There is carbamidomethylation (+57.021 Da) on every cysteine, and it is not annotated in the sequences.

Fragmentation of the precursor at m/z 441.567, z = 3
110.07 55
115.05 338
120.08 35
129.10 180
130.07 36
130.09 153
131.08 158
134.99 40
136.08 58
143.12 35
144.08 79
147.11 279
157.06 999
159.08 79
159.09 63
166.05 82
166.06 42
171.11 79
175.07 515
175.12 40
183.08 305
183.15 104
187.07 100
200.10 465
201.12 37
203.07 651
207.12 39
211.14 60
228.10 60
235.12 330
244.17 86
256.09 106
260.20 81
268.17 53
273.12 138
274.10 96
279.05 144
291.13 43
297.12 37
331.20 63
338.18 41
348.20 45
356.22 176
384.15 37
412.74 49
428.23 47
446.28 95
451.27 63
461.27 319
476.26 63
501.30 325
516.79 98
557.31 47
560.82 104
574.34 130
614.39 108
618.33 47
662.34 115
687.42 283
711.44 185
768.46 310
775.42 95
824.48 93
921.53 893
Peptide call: SDAQPHIQWIK
Assignment confidence: tentative, 50%
Could also be: SDAQPHIQWLK (tentative, 50%)
The I/L forms fit the peaks equally well.
Precursor neutral mass: 1321.679 Da
Explained peaks for the leading candidate: 110.07 (immonium H), 129.10 (y1-H2O), 130.09 (y1-NH3), 147.11 (y1), 159.08 (int. DA-CO), 159.09 (immonium W), 175.07 (a2), 187.07 (int. DA), 200.10 (int. AQ), 203.07 (b2), 207.12 (int. PH-CO), 235.12 (int. PH), 256.09 (b3-H2O), 260.20 (y2), 274.10 (b3), 348.20 (int. PHI), 384.15 (b4-H2O), 412.74 (y6 2+), 428.23 (int. IQW), 446.28 (y3), 461.27 (y7 2+), 476.26 (int. QPHI), 516.79 (y8-NH3 2+), 557.31 (y4-NH3), 560.82 (y9 2+), 574.34 (y4), 618.33 (y10 2+), 662.34 (int. PHIQW), 687.42 (y5), 775.42 (int. PHIQWI), 824.48 (y6), 921.53 (y7)

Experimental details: The sample derives from Homo sapiens. Precursors were fragmented using HCD.